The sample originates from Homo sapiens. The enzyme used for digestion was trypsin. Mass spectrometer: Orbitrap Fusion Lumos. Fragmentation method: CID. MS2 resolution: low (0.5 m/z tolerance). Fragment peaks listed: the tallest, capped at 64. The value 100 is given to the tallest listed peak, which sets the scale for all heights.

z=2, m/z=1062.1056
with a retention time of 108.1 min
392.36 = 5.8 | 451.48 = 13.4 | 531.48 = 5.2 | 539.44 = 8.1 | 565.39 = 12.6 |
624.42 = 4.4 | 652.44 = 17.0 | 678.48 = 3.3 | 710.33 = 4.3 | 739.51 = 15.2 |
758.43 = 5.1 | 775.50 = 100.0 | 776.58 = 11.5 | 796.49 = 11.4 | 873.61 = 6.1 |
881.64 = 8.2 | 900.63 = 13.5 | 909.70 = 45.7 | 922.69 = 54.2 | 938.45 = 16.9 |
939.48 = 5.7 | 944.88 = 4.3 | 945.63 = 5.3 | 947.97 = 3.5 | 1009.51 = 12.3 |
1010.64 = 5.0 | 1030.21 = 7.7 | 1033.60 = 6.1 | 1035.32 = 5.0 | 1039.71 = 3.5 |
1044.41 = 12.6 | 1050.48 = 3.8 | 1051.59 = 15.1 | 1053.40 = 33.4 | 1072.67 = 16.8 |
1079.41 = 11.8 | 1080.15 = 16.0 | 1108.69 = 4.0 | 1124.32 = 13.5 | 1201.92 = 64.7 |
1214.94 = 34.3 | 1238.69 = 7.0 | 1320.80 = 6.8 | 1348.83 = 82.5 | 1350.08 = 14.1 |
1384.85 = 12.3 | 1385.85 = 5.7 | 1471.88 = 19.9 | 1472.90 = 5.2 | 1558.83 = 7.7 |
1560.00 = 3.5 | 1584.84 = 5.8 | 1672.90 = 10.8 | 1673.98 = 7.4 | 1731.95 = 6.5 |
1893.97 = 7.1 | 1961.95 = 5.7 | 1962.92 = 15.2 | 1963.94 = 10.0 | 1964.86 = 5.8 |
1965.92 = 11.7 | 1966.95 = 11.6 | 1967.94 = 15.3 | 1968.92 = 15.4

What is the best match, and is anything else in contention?
1) [+304.2071]-SFLSGLYEFPLNK[+304.2071], 99%

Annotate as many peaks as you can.
392.36 b1
451.48 y1
539.44 b2
565.39 y2
624.42 a3
652.44 b3
678.48 y3
739.51 b4
758.43 y4-NH3
775.50 y4
776.58 y4 iso1
796.49 b5
881.64 a6
909.70 b6
922.69 y5
1033.60 y6-H2O
1051.59 y6
1053.40 precursor-H2O++
1072.67 b7
1201.92 b8
1214.94 y7
1320.80 a9
1348.83 b9
1384.85 y9
1385.85 y9 iso1
1471.88 y10
1472.90 y10 iso1
1558.83 b11
1560.00 b11 iso1
1584.84 y11
1672.90 b12
1673.98 b12 iso1
1731.95 y12

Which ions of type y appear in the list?
y1, y2, y3, y4, y5, y6, y7, y9, y10, y11 and y12.

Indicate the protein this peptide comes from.
tRNA (adenine(58)-N(1))-methyltransferase non-catalytic subunit TRM6 (TRMT6, Q9UJA5), residues 249 to 261.

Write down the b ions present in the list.
b1, b2, b3, b4, b5, b6, b7, b8, b9, b11 and b12.

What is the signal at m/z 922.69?
It is y5 at m/z 922.69: the last 5 residues (FPLNK), charge 1+.